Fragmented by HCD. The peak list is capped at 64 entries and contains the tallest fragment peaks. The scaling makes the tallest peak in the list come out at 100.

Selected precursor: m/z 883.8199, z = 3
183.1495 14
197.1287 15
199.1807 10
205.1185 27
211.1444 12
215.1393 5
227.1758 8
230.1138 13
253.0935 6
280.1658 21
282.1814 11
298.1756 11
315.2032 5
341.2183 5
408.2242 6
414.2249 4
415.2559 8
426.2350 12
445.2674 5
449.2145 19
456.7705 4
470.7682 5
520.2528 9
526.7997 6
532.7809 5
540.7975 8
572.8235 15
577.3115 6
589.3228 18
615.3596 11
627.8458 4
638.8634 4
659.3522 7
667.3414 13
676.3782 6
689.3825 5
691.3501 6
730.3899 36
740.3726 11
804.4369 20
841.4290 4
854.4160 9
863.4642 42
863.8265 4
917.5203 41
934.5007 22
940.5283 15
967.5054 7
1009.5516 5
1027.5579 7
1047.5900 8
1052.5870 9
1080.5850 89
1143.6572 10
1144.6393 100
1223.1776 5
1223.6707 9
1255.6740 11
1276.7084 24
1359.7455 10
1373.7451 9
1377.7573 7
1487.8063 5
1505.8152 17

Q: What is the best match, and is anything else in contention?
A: LLNPTHQIYPVTQPLAPVHN[Deamidated]PISV
Posterior probability: 99%

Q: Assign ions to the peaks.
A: int PL-CO at 183.1495 | int PV at 197.1287 | a2 at 199.1807 | y2 at 205.1185 | int PL at 211.1444 | b2 at 227.1758 | int TQ at 230.1138 | int HN[Deamidated] at 253.0935 | int PVT-H2O at 280.1658 | int PLA at 282.1814 | int PVT at 298.1756 | b3 at 341.2183 | y4 at 415.2559 | int LNPT at 426.2350 | int PVHN[Deamidated] at 449.2145 | b9 2+ at 540.7975 | y11 2+ at 572.8235 | int PTHQI at 577.3115 | b10 2+ at 589.3228 | int PLAPVH at 615.3596 | y12-H2O 2+ at 627.8458 | b11 2+ at 638.8634 | b6-NH3 at 659.3522 | y6 at 667.3414 | b6 at 676.3782 | b12 2+ at 689.3825 | int PTHQIY at 740.3726 | b7 at 804.4369 | y8 at 863.4642 | b8 at 917.5203 | y9 at 934.5007 | y10 at 1047.5900 | a9 at 1052.5870 | b9 at 1080.5850 | y11 at 1144.6393 | b22 2+ at 1223.1776 | b22 2+ iso1 at 1223.6707 | y12-NH3 at 1255.6740 | b11 at 1276.7084 | b12-H2O at 1359.7455 | y13 at 1373.7451 | b12 at 1377.7573 | b13-H2O at 1487.8063 | b13 at 1505.8152